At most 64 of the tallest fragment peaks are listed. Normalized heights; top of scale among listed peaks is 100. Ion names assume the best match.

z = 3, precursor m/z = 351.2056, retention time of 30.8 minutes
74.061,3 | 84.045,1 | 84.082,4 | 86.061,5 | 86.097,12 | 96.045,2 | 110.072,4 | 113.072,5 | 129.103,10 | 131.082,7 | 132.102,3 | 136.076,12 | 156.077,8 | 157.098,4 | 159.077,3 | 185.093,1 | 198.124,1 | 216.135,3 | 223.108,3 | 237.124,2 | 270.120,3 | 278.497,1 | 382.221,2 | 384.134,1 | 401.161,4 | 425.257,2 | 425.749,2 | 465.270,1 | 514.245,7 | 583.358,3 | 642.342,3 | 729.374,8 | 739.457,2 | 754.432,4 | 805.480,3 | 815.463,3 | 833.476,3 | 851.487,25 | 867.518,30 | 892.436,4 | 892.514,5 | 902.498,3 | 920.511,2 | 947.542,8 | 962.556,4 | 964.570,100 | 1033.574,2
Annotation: 74.061 is immonium T; 84.045 is immonium Q-NH3; 86.097 is immonium L/I; 132.102 is y1; 157.098 is a2; 185.093 is b2; 382.221 is internal PQR; 425.257 is y7-H2O(2+); 425.749 is y7-NH3(2+); 583.358 is y5; 739.457 is y6; 867.518 is y7; 892.514 is a8; 902.498 is b8-H2O; 920.511 is b8; 947.542 is y8-NH3; 964.570 is y8
Proposed sequence: SPQRPRPTL
Certainty: 99%
Competing matches: -
Modifications: none | Molecular formula: C45H78N16O13 | Calculated monoisotopic mass: 1050.5934 Da | Precursor error: +1.5 ppm | Intensity explained: 56% | Bond coverage: 5 of 8 | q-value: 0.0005 | Protein: Dual specificity mitogen-activated protein kinase kinase 7 (MAP2K7, O14733) | Residues the ladder does not order: P5-T8

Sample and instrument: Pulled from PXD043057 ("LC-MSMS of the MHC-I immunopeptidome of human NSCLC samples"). The sample was obtained from Homo sapiens. The sample: material: lung tumor tissue; clinical group: non-small cell lung carcinoma; extract: MHC class I immunoprecipitation (W6/32), eluted peptides. Digestion: none; peptides measured without protease treatment. Spectrometer: orbitrap.